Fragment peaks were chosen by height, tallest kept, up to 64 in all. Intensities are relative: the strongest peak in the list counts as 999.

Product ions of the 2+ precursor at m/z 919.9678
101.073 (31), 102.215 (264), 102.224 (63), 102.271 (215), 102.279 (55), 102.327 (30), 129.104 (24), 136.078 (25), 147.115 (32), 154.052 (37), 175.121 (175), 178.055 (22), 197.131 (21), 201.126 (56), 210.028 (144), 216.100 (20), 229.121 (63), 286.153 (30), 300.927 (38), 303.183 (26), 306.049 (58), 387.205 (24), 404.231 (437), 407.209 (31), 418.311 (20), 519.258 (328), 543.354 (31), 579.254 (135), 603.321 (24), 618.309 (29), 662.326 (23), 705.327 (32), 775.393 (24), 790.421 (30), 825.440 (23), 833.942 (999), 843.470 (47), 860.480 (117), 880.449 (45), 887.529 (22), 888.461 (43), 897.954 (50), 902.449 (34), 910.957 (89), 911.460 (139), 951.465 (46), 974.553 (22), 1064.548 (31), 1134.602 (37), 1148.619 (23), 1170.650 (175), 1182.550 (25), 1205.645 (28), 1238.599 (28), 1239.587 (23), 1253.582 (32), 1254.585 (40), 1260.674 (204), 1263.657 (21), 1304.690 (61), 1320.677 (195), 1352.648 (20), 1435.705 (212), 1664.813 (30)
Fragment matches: {"immonium Q": 101.073, "immonium Y": 136.078, "y1": 175.121, "PV internal": 197.131, "y2-NH3": 286.153, "y2": 303.183, "y3-NH3": 387.205, "y3": 404.231, "SYR internal": 407.209, "y4": 519.258, "b5": 579.254, "b11^2": 603.321, "y6": 705.327, "y13^2": 790.421, "y14^2": 833.942, "b8": 888.461, "p-H2O^2": 910.957, "p-NH3^2": 911.460, "y8": 951.465, "y9": 1064.548, "b10": 1134.602, "b11": 1205.645, "y11": 1260.674, "b12": 1320.677, "b13": 1435.705, "b15": 1664.813}
Assignment: GDSYRPVIFVADDTQR, probability 0.99
Formula: C80H123N23O27
Error: +13.7 ppm
Backbone bonds with an ion: 11 of 15
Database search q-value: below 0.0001
Stretches of unproven order: G1-D2, Y4-R5, P6-V7, F9-V10

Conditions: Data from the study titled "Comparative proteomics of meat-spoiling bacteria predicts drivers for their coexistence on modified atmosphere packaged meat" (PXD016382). The sample: material: bacterial cells; medium: meat simulation medium; time: exponential growth phase. The digesting enzyme was trypsin. Tandem mass spectra were obtained on Q Exactive HF-X by means of HCD fragmentation.